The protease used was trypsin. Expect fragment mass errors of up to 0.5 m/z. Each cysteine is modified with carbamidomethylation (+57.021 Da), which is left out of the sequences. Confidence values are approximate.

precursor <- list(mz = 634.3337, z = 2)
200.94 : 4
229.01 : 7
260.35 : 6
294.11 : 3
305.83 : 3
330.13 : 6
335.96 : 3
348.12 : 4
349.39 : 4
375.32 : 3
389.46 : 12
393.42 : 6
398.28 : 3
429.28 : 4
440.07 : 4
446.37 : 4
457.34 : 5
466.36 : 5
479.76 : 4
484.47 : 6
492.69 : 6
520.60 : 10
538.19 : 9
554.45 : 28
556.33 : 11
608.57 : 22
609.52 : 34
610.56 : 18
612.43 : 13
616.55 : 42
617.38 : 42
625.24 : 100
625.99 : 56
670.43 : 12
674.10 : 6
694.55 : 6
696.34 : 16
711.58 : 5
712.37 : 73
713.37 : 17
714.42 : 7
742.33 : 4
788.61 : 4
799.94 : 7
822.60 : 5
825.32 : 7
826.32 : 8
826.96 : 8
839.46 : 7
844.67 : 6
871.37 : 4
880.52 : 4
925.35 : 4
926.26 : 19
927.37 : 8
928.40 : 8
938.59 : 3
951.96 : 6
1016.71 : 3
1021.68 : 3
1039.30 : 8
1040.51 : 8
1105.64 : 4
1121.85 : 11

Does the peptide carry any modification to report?
Yep: oxidation on M10.

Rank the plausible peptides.
VELTLASPYM[Oxidation]K
Estimated confidence: 99%

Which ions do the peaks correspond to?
{"b_2": 229.01, "y_2": 294.11, "y_3": 457.34, "y_9++": 520.60, "b_5-H2O": 538.19, "y_4": 554.45, "b_5": 556.33, "b_6-H2O": 609.52, "parent-H2O++": 625.24, "b_7-H2O": 696.34, "y_6": 712.37, "y_6 iso1": 713.37, "y_7": 825.32, "y_8": 926.26, "y_8 iso1": 927.37, "y_9-H2O": 1021.68, "y_9": 1039.30}

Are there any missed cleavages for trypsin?
None.

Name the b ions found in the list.
b2 and b5.

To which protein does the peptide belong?
Isoform 5 of Synaptotagmin-like protein 2 (SYTL2, Q9HCH5-7), residues 767 to 777 (other genes whose proteins hold it: 1).